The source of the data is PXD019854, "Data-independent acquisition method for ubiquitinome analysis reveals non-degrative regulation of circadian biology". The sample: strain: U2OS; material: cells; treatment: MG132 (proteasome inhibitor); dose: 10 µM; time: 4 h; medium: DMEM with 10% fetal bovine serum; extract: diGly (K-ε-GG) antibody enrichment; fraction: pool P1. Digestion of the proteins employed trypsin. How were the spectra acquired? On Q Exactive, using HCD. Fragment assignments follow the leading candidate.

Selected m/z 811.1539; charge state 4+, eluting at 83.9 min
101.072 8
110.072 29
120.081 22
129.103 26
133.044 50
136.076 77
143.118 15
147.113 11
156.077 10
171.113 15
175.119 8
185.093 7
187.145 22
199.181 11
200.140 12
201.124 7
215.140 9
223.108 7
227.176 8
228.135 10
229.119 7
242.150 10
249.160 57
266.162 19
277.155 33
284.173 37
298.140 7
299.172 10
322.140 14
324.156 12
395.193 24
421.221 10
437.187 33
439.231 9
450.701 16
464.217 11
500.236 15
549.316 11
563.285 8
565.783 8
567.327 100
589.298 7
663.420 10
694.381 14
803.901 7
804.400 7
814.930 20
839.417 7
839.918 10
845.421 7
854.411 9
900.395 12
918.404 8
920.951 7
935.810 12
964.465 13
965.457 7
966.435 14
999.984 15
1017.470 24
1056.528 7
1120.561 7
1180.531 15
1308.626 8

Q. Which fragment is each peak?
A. 147.113 is y(1); 284.173 is y(2); 567.327 is y(5); 845.421 is y(7); 1180.531 is y(10); 1308.626 is y(11); 803.901 is y(14)^2+; 839.417 is y(15)^2+; 920.951 is y(16)^2+; 964.465 is y(17)^2+; 999.984 is y(18)^2+; 1056.528 is y(19)^2+; 935.810 is y(26)^3+; 277.155 is b(2); 437.187 is b(3); 918.404 is b(8); 1017.470 is b(9); 129.103 is y(1)-18; 266.162 is y(2)-18; 549.316 is y(5)-18; 500.236 is y(9)-18^2+; 900.395 is b(8)-18; 249.160 is a(2); 143.118 is int. AV-28; 171.113 is int. AV; 185.093 is int. PS; 199.181 is int. LL-28; 200.140 is int. AK; 227.176 is int. LL; 228.135 is int. VQ; 298.140 is int. PEA; 299.172 is int. AVQ; 322.140 is int. ASY; 324.156 is int. PPE; 395.193 is int. PPEA; 421.221 is int. PSVH; 464.217 is int. KYGD; 101.072 is immonium Q; 110.072 is immonium H; 133.044 is immonium C(cam); 136.076 is immonium Y; 804.400 is y(14)^2+ 13C; 839.918 is y(15)^2+ 13C

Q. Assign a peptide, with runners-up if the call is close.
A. IYC(+57.02)PPEASVLLASYAVQAKYGDYDPSVHK
Assignment confidence: high

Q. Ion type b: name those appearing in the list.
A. b2, b3, b8 and b9.

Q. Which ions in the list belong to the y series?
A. y1, y2, y5, y7, y10, y11, y14, y15, y16, y17, y18, y19 and y26.

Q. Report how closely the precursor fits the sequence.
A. The calculated m/z comes out at 811.1523, for an error of +2.0 ppm.